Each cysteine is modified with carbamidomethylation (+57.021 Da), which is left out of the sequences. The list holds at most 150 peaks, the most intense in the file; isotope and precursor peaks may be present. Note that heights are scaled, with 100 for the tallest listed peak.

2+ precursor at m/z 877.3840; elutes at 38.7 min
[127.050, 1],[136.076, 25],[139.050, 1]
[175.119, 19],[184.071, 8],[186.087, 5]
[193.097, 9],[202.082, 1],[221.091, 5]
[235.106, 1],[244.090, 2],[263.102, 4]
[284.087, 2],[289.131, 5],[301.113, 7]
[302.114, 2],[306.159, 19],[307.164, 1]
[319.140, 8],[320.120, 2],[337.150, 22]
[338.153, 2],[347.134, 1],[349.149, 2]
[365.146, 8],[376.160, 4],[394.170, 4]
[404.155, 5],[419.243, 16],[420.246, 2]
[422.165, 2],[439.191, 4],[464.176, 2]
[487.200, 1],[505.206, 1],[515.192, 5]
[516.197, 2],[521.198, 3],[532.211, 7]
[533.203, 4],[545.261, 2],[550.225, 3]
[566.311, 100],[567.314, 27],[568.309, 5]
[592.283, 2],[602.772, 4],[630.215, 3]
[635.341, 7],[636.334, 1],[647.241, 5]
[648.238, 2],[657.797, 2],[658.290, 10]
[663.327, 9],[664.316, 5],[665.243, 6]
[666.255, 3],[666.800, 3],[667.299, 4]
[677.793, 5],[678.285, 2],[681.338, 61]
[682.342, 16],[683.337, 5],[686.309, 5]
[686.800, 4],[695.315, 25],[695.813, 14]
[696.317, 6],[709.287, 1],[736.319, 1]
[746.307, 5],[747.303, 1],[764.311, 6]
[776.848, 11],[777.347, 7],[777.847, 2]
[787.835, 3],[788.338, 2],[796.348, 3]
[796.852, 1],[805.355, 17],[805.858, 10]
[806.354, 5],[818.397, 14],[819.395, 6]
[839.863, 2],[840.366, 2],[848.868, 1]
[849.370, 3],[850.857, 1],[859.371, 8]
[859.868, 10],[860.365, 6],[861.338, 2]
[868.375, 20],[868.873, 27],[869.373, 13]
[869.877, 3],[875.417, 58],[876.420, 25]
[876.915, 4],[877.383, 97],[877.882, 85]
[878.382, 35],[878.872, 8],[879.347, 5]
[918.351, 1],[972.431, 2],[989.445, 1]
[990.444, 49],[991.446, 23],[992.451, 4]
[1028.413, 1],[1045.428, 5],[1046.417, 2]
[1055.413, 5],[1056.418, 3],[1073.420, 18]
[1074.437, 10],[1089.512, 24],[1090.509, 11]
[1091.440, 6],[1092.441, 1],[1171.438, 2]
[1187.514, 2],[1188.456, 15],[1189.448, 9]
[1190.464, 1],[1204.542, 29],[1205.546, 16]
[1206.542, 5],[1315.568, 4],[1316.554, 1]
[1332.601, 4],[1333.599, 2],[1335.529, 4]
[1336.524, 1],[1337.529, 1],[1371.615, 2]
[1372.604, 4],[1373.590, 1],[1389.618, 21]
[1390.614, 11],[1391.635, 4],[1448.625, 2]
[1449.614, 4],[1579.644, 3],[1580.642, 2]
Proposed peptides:
- GSGYGQDVDGHN[Deamidated]FIMR (very high, 99%)
PTMs: deamidation on N12 | Chemical formula: C74H108N22O26S | Monoisotopic mass: 1752.7526 Da | Share of listed intensity explained: 87% | Cleavages seen: 15 of 15 | Organism: Homo sapiens | Precursor neutral mass: 1752.753 Da
Peak identities: 175.119 = y1 | 306.159 = y2 | 419.243 = y3 | 566.311 = y4 | 681.338 = y5 | 818.397 = y6 | 875.417 = y7 | 990.444 = y8 | 1089.512 = y9 | 545.261 = y9++ | 1204.542 = y10 | 602.772 = y10++ | 1332.601 = y11 | 666.800 = y11++ | 1389.618 = y12 | 695.315 = y12++ | 776.848 = y13++ | 805.355 = y14++ | 848.868 = y15++ | 202.082 = b3 | 365.146 = b4 | 422.165 = b5 | 550.225 = b6 | 879.347 = b9 | 1073.420 = b11 | 1188.456 = b12 | 1335.529 = b13 | 1579.644 = b15 | 289.131 = y2-NH3 | 664.316 = y5-NH3 | 972.431 = y8-H2O | 1187.514 = y10-NH3 | 1315.568 = y11-NH3 | 657.797 = y11-H2O++ | 658.290 = y11-NH3++ | 1371.615 = y12-H2O | 1372.604 = y12-NH3 | 686.309 = y12-H2O++ | 686.800 = y12-NH3++ | 796.348 = y14-H2O++ | 839.863 = y15-H2O++ | 127.050 = b2-H2O | 184.071 = b3-H2O | 347.134 = b4-H2O | 404.155 = b5-H2O | 532.211 = b6-H2O | 533.203 = b6-NH3 | 647.241 = b7-H2O | 746.307 = b8-H2O | 861.338 = b9-H2O | 918.351 = b10-H2O | 1055.413 = b11-H2O | 1171.438 = b12-NH3 | 337.150 = a4 | 394.170 = a5 | 1045.428 = a11 | 868.375 = precursor-H2O++ | 868.873 = precursor-NH3++ | 877.383 = precursor++ | 186.087 = internal GQ | 193.097 = internal GY-CO | 221.091 = internal GY | 235.106 = internal N[Deamidated]F-CO | 263.102 = internal N[Deamidated]F | 301.113 = internal GQD | 349.149 = internal YGQ | 464.176 = internal YGQD | 136.076 = Imm-Y | 302.114 = internal GQD isotope | 307.164 = y2 isotope | 338.153 = a4 isotope | 420.246 = y3 isotope | 567.314 = y4 isotope | 667.299 = y11++ isotope | 682.342 = y5 isotope | 695.813 = y12++ isotope | 696.317 = y12++ 2nd isotope | 747.303 = b8-H2O isotope | 777.347 = y13++ isotope | 777.847 = y13++ 2nd isotope | 796.852 = y14-H2O++ isotope | 805.858 = y14++ isotope | 806.354 = y14++ 2nd isotope | 819.395 = y6 isotope | 840.366 = y15-H2O++ isotope | 869.373 = precursor-NH3++ isotope | 869.877 = precursor-NH3++ 2nd isotope | 876.420 = y7 isotope | 877.882 = precursor++ isotope | 878.382 = precursor++ 2nd isotope | 991.446 = y8 isotope | 992.451 = y8 2nd isotope | 1056.418 = b11-H2O isotope | 1090.509 = y9 isotope | 1205.546 = y10 isotope | 1206.542 = y10 2nd isotope | 1333.599 = y11 isotope | 1336.524 = b13 isotope | 1337.529 = b13 2nd isotope | 1390.614 = y12 isotope | 1580.642 = b15 isotope

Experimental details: Species of origin: Homo sapiens. Digested with trypsin. Fragmented using HCD.